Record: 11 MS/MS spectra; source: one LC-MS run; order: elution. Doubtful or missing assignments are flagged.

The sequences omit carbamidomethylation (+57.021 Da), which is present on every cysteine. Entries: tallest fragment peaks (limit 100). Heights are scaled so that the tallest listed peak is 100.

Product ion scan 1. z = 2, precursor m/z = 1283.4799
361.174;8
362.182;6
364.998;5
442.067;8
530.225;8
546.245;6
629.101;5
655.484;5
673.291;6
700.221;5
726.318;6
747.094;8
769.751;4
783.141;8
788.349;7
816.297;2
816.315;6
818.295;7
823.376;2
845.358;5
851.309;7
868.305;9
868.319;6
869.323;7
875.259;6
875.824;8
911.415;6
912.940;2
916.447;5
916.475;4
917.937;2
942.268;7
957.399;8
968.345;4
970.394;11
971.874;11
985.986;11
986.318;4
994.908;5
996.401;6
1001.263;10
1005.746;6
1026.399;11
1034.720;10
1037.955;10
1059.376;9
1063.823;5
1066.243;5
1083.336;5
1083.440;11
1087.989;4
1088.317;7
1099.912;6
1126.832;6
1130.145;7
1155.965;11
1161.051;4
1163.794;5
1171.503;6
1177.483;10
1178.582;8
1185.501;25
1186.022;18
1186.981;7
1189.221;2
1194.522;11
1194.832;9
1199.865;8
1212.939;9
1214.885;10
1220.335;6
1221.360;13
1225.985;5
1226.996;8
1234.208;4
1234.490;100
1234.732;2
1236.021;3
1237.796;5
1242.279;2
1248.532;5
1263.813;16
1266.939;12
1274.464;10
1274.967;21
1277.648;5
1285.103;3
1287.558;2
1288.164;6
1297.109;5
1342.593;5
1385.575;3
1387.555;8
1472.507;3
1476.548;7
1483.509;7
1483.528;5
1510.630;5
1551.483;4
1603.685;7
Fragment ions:
- y3, 361.174
- y6, 700.221
- y8, 868.319
- y9, 996.401
- y10, 1083.440
- y15^2+, 875.824
- b8, 816.297
- b10, 1059.376
- b13, 1483.528
- y7-98, 673.291
- y8-17, 851.309
- y11-17, 1194.522
- y18-98^2+, 970.394
- p-98^2+, 1234.490
- p-18^2+, 1274.464
- p-17^2+, 1274.967
- y8 M+1, 869.323
Shortlist:
- AAEEQGDDQDS[Phospho]EKSKPAGS[Phospho]DGER (60%)
- AAEEQGDDQDS[Phospho]EKS[Phospho]KPAGSDGER (25%)
- AAEEQGDDQDSEKS[Phospho]KPAGS[Phospho]DGER (5%)
Same sequence; the site is what is uncertain.

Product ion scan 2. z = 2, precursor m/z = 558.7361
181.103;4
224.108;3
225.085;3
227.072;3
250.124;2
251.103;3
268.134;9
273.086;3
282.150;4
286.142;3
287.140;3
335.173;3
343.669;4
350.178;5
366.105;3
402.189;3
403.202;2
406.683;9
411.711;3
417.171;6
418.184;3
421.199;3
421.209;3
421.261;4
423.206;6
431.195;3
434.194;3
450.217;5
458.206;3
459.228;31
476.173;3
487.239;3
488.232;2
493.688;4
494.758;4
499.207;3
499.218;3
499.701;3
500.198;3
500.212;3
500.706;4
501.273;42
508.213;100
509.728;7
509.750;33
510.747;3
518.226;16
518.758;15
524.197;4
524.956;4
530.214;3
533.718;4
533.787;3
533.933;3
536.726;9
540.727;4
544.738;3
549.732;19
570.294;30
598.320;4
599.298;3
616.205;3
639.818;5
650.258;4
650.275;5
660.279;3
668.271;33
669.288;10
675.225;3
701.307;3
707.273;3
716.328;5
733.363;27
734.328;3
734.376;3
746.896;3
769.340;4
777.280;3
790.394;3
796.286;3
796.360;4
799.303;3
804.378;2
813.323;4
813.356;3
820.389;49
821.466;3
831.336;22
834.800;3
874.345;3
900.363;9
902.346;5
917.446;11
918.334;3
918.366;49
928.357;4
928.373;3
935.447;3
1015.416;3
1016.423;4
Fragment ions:
- y4, 501.273
- y5, 668.271
- y6, 831.336
- y7, 918.366
- y8, 1015.416
- y8^2+, 508.213
- b3, 286.142
- b5, 616.205
- y5-98, 570.294
- y5-18, 650.258
- y6-98, 733.363
- y6-18, 813.323
- y7-98, 820.389
- y7-18, 900.363
- y8-98, 917.446
- y8-98^2+, 459.228
- y8-18^2+, 499.207
- y8-17^2+, 499.701
- b4-18, 431.195
- b5-98, 518.226
- b7-98, 716.328
- b7-18, 796.286
- p-98^2+, 509.750
- p-18^2+, 549.732
- int SY, 251.103
- int S[Phospho]PT, 366.105
- y8-17^2+ M+1, 500.198
Shortlist:
- TPSYS[Phospho]PTQR (99%)
Modifications: phosphorylation on S5 | Formula: C44H70N13O19P | Monoisotopic mass: 1115.4649 Da

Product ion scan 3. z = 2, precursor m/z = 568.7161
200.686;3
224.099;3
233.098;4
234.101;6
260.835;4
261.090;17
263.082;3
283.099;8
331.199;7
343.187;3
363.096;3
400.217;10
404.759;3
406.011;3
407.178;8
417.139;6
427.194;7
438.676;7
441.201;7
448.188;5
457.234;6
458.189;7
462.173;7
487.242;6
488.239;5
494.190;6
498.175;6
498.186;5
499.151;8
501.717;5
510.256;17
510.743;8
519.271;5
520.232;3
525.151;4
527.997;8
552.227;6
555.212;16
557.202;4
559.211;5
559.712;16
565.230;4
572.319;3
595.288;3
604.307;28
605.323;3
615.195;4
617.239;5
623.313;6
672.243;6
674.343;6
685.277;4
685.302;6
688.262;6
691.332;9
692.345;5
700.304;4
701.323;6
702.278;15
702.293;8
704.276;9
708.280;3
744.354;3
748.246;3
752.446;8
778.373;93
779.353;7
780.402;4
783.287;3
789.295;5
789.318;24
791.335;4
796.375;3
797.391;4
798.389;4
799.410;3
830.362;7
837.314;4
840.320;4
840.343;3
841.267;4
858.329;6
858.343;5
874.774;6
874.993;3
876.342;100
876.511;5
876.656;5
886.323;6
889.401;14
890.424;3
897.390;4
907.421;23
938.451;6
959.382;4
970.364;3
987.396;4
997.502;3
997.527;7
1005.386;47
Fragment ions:
- y3, 331.199
- y5, 555.212
- y6, 702.293
- y7, 789.318
- y8, 876.342
- y8^2+, 438.676
- y9, 1005.386
- b2, 261.090
- y4-98, 400.217
- y5-98, 457.234
- y6-98, 604.307
- y7-98, 691.332
- y8-98, 778.373
- y8-18, 858.343
- y9-98, 907.421
- y9-18, 987.396
- y9-18^2+, 494.190
- b4-18, 417.139
- a2, 233.098
- p-18^2+, 559.712
Shortlist:
- MESSFGS[Phospho]PSK (95%)
- MESSFGSPS[Phospho]K (5%)
Same sequence; the site is what is uncertain.
Modifications: phosphorylation on S7 | Formula: C44H70N11O20PS | Monoisotopic mass: 1135.4257 Da

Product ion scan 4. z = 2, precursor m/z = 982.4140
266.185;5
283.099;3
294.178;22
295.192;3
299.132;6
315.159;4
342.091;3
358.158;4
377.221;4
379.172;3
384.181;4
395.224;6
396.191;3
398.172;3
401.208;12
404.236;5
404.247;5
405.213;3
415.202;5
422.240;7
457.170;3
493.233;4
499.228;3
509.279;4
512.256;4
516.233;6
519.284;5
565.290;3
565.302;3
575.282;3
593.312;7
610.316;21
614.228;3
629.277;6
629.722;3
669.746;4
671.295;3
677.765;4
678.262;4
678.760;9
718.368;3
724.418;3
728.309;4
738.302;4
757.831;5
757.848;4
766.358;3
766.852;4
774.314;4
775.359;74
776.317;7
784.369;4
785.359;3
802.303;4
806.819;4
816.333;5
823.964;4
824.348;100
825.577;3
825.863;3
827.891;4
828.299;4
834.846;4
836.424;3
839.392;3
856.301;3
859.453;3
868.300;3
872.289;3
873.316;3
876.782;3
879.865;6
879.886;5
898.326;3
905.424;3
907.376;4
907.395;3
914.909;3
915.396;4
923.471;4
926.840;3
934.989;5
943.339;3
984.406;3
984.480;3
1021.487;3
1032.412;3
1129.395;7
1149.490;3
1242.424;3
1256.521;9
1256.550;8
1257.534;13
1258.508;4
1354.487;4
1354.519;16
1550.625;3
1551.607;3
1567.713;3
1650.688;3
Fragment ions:
- y5, 614.228
- y7, 872.289
- y8, 943.339
- y10, 1129.395
- y12, 1354.519
- y12^2+, 677.765
- y14, 1550.625
- y15^2+, 824.348
- b6, 610.316
- b10, 1021.487
- y4-98, 401.208
- y5-98, 516.233
- y7-98, 774.314
- y12-98, 1256.550
- y15-98^2+, 775.359
- y16-98^2+, 839.392
- y16-17^2+, 879.865
- b3-18, 299.132
- b4-18, 396.191
- b5-18, 493.233
- int PPV, 294.178
- int QPPV, 422.240
- y12^2+ M+1, 678.262
Shortlist:
- TSQPPVPQGEAEEDS[Phospho]QGK (99%)
Modifications: phosphorylation on S15 | Formula: C77H123N22O36P | Monoisotopic mass: 1962.8208 Da

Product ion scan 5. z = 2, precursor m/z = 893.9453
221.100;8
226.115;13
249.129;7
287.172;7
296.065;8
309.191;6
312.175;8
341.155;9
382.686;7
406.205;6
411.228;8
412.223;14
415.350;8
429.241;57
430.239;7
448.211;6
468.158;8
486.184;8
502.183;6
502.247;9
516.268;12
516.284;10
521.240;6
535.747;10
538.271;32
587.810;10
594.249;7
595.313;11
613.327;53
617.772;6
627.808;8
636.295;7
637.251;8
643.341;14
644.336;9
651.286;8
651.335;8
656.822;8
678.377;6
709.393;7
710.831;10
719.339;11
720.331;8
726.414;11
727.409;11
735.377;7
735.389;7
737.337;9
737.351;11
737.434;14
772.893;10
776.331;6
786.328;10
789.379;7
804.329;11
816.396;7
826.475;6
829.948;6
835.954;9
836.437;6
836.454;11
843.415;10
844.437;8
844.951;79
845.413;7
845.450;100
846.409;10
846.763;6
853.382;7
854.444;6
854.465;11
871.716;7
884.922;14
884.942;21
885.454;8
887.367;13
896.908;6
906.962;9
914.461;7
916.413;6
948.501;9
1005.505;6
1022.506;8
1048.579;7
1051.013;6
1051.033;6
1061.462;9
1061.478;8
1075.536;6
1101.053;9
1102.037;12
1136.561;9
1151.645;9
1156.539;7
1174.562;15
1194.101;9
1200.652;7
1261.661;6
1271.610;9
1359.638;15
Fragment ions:
- y4, 429.241
- y5, 516.284
- y6, 613.327
- y7, 726.414
- y12, 1151.645
- b8, 804.329
- b11, 1061.478
- b12, 1174.562
- b13, 1271.610
- y4-17, 412.223
- y6-18, 595.313
- y7-17, 709.393
- b6-98, 538.271
- b8-18, 786.328
- b9-18, 887.367
- b12-18, 1156.539
- b13-17^2+, 627.808
- b15-18^2+, 719.339
- p-98^2+, 844.951
- p-18^2+, 884.942
- p-98^2+ M+1, 845.450
Shortlist:
- RGAPSS[Phospho]PATGVLPSPQGK (65%)
- RGAPS[Phospho]SPATGVLPSPQGK (25%)
Same sequence; the site is what is uncertain.

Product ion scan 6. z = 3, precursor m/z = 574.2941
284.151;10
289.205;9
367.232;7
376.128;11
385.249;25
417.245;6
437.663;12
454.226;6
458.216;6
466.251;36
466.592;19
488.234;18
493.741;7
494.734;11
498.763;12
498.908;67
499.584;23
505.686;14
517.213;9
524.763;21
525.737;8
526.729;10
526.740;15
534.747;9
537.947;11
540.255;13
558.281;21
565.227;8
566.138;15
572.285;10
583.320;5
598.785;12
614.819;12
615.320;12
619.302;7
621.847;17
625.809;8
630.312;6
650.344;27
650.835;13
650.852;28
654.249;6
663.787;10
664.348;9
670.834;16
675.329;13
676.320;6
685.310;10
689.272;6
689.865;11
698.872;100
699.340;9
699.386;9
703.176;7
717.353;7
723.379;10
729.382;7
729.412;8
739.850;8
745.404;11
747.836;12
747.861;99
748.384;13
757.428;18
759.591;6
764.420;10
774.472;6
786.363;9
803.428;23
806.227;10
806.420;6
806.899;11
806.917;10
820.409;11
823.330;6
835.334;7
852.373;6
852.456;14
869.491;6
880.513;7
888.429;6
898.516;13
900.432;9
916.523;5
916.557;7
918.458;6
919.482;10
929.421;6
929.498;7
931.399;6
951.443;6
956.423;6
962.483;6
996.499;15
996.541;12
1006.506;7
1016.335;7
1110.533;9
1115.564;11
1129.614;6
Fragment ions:
- y3, 417.245
- y5, 675.329
- y11^2+, 699.340
- y12^2+, 747.861
- y12^3+, 498.908
- b7, 803.428
- b8, 918.458
- b12^2+, 717.353
- y7-18, 900.432
- y9-98, 1115.564
- y9-98^2+, 558.281
- y10-98^2+, 614.819
- y11-98^2+, 650.344
- y12-98^2+, 698.872
- y10-98^2+ M+1, 615.320
Shortlist:
- ILPALS[Phospho]KDKEEEIR (99%)
Modifications: phosphorylation on S6 | Formula: C72H126N19O27P | Monoisotopic mass: 1719.8808 Da

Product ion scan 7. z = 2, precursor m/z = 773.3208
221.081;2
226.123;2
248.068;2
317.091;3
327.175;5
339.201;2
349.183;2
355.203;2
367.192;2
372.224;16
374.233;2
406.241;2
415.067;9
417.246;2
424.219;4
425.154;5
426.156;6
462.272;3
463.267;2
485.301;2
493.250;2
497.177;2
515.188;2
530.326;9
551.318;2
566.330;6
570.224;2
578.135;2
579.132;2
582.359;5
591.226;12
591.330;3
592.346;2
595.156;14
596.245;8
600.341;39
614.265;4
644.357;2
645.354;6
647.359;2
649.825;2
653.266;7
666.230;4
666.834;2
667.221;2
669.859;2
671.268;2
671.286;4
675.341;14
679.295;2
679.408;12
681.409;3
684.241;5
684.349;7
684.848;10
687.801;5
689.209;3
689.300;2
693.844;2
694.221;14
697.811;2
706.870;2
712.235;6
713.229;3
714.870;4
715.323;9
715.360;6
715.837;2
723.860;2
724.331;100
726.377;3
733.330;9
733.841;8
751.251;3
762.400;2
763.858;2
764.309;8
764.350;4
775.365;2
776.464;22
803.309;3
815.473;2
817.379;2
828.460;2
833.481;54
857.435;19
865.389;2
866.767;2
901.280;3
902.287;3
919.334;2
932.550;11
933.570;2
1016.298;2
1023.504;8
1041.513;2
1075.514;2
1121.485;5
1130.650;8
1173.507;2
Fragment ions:
- y3, 417.246
- y4, 530.326
- y5, 645.354
- y7, 857.435
- y9, 1121.485
- b3, 425.154
- b5, 689.209
- b7, 901.280
- b8, 1016.298
- y9-98, 1023.504
- b3-98, 327.175
- b5-98, 591.226
- b7-98, 803.309
- p-98^2+, 724.331
- p-18^2+, 764.309
Shortlist:
- TRS[Phospho]PS[Phospho]PDDILER (85%)
- T[Phospho]RSPS[Phospho]PDDILER (5%)
Same sequence; the site is what is uncertain.
Modifications: phosphorylation on S3 and phosphorylation on S5 | Formula: C57H98N18O28P2 | Monoisotopic mass: 1544.6273 Da

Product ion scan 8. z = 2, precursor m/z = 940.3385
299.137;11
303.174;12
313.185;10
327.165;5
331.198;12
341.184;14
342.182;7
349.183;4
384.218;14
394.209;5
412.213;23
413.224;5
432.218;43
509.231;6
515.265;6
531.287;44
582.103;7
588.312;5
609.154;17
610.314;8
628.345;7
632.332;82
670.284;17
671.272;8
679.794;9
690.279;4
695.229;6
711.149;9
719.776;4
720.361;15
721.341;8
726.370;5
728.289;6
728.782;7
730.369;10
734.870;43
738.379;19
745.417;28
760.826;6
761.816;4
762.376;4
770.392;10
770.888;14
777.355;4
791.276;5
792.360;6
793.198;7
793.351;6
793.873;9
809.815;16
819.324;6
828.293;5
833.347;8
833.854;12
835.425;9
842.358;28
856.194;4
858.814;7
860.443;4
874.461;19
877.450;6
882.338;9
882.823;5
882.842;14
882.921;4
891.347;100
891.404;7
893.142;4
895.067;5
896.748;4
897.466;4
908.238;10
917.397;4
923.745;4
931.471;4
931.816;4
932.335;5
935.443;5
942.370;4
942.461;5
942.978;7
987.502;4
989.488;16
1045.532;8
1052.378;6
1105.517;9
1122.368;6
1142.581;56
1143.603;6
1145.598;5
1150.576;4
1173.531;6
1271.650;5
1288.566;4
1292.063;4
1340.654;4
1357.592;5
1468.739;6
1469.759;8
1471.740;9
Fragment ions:
- y2, 303.174
- y3, 432.218
- y4, 531.287
- y5, 632.332
- y6, 745.417
- y7, 874.461
- y8, 989.488
- y13^2+, 858.814
- b4, 609.154
- y10-98, 1173.531
- y11-98, 1288.566
- y12-98^2+, 728.289
- y13-98^2+, 809.815
- b6-98, 793.198
- b7-98, 908.238
- a2, 299.137
- p-98^2+, 891.347
- p-17^2+, 931.816
Shortlist:
- YYS[Phospho]DS[Phospho]DDELTVEQR (95%)
Modifications: phosphorylation on S3 and phosphorylation on S5 | Formula: C72H108N18O37P2 | Monoisotopic mass: 1878.6598 Da

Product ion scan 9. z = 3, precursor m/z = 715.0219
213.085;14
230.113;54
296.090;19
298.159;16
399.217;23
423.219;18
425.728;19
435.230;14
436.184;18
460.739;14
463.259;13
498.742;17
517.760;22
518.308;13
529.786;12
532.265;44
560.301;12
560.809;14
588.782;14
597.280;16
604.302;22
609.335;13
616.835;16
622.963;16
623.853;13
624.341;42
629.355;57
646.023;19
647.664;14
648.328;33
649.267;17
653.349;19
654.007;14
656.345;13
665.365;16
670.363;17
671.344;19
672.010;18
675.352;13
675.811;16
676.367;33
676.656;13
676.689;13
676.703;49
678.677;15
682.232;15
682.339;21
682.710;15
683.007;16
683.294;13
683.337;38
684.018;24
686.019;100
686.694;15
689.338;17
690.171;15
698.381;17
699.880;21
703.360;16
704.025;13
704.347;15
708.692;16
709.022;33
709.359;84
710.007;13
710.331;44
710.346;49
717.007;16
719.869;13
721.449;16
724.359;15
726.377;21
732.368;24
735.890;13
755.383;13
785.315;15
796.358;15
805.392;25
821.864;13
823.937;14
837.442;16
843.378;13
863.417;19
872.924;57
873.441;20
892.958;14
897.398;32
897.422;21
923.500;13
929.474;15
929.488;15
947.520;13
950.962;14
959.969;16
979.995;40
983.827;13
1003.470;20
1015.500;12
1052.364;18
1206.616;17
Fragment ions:
- y6, 629.355
- y7, 796.358
- y8, 897.398
- y9^2+, 498.742
- y11, 1206.616
- y16^2+, 872.924
- y17^2+, 929.474
- y18^2+, 979.995
- y19^3+, 686.019
- b4, 399.217
- b8^2+, 425.728
- b10^2+, 517.760
- b12^2+, 623.853
- y7-98, 698.381
- y16-98^2+, 823.937
- b6-17, 597.280
- b13-18^2+, 665.365
- p-18^3+, 709.022
- p-17^3+, 709.359
- int HSPL, 435.230
Shortlist:
- SPTLSQVHSPLVTS[Phospho]PSANLK (95%)
Modifications: phosphorylation on S14 | Formula: C90H152N25O33P | Monoisotopic mass: 2142.0722 Da

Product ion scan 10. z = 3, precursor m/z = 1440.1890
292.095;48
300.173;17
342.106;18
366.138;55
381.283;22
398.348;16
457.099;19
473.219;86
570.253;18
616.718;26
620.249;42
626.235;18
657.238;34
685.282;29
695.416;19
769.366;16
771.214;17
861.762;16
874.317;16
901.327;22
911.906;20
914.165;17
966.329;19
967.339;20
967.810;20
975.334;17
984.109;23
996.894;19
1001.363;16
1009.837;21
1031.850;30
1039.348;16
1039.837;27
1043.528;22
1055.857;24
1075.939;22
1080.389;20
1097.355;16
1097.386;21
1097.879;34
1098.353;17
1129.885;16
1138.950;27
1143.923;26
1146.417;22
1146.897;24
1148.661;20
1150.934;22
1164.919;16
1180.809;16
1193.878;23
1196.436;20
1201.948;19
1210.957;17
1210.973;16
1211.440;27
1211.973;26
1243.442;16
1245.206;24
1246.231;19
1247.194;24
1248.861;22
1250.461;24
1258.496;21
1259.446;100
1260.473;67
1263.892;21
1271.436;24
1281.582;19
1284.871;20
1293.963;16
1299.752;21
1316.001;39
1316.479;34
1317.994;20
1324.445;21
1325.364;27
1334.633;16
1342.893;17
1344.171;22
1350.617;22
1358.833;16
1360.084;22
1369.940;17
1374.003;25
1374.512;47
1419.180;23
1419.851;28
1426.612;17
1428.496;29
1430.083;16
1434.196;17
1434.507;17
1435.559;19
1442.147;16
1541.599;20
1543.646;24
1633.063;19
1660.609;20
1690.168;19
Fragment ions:
- y4, 473.219
- y5, 620.249
- y16^2+, 975.334
- y18^2+, 1039.348
- y20^2+, 1146.417
- y21^2+, 1210.957
- y22^2+, 1259.446
- y23^2+, 1316.001
- b5, 626.235
- b8, 1001.363
- y16-18^2+, 966.329
- y21-18^2+, 1201.948
- y22-18^2+, 1250.461
- b10-18, 1097.386
- b10-17, 1098.353
- p-18^3+, 1434.196
- p-17^3+, 1434.507
Shortlist:
- FSEMMNNM[Oxidation]GGDEDVDLPEVDGADDDSQDS[Phospho]DDEKM[Oxidation]PDLE (45%)
- FSEMMNNM[Oxidation]GGDEDVDLPEVDGADDDS[Phospho]QDSDDEKM[Oxidation]PDLE (10%)
Same sequence; the site is what is uncertain.

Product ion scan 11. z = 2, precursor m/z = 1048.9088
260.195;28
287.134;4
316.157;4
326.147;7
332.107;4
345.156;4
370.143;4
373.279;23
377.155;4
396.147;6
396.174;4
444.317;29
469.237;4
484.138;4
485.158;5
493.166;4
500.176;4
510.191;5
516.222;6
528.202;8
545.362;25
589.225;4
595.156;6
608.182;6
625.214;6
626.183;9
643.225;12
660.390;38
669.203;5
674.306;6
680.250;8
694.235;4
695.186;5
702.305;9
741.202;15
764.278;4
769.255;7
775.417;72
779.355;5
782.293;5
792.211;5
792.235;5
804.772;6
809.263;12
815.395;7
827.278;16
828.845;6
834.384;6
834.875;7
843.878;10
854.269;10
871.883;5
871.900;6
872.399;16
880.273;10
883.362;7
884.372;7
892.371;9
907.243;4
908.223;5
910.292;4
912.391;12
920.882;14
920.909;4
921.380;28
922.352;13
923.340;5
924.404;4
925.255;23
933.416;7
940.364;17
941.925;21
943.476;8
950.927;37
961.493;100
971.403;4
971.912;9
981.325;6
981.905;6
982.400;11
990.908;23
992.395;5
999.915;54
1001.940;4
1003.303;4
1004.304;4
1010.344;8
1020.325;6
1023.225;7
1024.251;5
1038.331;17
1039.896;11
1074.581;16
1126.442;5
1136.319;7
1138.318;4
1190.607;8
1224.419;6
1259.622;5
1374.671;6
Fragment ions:
- y2, 260.195
- y3, 373.279
- y4, 444.317
- y5, 545.362
- y6, 660.390
- y7, 775.417
- y8, 961.493
- y9, 1074.581
- b6, 626.183
- b7, 741.202
- b9, 1023.225
- b10, 1136.319
- y8-18, 943.476
- y15-98^2+, 892.371
- y16-98^2+, 920.882
- y17-98^2+, 971.403
- b4-18, 326.147
- b6-98, 528.202
- b6-18, 608.182
- b7-98, 643.225
- b9-98, 925.255
- b10-98, 1038.331
- b11-98, 1224.419
- p-98^2+, 999.915
- p-18^2+, 1039.896
- int TGQ, 287.134
- int DDT, 332.107
- y16-98^2+ M+1, 921.380
- y17-98^2+ M+1, 971.912
Shortlist:
- GTGQS[Phospho]DDS[Phospho]DIWDDTALIK (98%)
Modifications: phosphorylation on S5 and phosphorylation on S8 | Formula: C81H127N21O40P2 | Monoisotopic mass: 2095.8024 Da

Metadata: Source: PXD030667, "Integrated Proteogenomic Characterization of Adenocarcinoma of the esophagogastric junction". Sampled organism(s): Homo sapiens. Enzyme used for proteolysis: trypsin. Which instrument? autoflex.